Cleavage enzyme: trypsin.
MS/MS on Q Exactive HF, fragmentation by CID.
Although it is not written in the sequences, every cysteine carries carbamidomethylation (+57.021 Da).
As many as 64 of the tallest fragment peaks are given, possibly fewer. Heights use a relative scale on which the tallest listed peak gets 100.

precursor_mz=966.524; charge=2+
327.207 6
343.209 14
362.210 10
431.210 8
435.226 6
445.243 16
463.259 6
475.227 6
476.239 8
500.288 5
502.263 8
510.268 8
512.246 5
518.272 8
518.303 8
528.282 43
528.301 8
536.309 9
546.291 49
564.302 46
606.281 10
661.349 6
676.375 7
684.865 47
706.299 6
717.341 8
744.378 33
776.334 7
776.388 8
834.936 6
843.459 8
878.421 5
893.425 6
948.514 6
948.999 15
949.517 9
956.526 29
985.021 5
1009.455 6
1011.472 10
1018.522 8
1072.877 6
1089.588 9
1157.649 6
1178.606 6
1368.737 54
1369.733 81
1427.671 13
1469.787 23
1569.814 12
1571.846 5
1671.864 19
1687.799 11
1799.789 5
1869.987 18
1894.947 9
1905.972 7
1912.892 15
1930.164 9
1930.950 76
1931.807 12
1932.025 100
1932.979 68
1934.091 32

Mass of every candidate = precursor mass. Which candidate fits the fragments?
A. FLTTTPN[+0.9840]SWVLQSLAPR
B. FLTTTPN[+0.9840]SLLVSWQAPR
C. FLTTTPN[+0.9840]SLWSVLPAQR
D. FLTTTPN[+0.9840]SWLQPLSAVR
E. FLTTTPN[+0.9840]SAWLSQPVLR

Answer: B

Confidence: 95%
Fragment ions:
y(3)+	343.209
b(3)+	362.210
b(4)-H2O+	445.243
b(4)+	463.259
a(5)+	536.309
b(5)-H2O+	546.291
b(5)+	564.302
b(6)+	661.349
y(12)++	684.865
y(6)+	744.378
b(7)+	776.388
y(7)+	843.459
y(8)+	956.526
b(10)+	1089.588
y(12)+	1368.737
y(12)+ M+1	1369.733
y(13)+	1469.787
y(15)+	1671.864
prec+	1932.025